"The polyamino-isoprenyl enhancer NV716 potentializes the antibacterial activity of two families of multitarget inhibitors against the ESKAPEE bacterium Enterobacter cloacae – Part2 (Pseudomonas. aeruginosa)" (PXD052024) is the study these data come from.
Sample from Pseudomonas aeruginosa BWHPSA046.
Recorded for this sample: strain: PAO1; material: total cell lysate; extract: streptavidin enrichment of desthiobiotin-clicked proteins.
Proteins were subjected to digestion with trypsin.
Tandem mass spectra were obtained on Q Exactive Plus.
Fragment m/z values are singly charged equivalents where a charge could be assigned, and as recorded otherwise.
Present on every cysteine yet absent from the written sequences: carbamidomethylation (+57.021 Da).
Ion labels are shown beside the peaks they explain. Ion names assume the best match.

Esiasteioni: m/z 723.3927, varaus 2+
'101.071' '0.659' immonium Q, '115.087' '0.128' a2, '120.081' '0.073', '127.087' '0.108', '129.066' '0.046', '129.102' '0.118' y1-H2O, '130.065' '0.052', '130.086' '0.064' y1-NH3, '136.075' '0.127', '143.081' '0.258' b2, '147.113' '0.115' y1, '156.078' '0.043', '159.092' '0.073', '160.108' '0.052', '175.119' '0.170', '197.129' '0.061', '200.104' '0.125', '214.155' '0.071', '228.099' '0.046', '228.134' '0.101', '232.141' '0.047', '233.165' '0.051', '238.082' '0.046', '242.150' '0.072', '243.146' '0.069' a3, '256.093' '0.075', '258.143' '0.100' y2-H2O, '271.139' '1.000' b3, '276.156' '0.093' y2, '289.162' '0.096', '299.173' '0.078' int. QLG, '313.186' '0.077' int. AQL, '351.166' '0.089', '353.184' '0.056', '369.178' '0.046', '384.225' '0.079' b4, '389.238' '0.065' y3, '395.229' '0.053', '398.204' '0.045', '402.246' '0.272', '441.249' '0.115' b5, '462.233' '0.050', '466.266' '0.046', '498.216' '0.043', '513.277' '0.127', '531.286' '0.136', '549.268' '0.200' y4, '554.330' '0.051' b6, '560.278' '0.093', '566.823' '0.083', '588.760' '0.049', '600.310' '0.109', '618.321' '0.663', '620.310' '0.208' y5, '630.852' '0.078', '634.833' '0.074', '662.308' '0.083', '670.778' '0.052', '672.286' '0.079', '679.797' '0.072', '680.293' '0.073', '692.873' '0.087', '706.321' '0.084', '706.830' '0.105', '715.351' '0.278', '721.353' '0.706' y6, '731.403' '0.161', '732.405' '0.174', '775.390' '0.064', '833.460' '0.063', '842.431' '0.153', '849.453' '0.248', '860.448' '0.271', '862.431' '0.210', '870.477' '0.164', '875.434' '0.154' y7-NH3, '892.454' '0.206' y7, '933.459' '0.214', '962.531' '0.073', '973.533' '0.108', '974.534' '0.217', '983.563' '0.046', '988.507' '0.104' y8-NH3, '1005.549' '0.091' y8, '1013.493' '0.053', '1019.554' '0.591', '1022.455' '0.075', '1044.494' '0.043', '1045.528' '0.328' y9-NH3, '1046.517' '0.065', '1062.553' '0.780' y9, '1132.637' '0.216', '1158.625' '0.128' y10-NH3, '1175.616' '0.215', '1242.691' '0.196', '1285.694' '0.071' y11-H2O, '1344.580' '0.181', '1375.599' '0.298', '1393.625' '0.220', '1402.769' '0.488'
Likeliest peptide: AAQLGLK(carb)TACIEK - 90%
Theoretical neutral mass: 1444.7708 Da
Explained intensity: 39%
Observed mass: 1444.771 Da
Order not fixed by the main ion series: none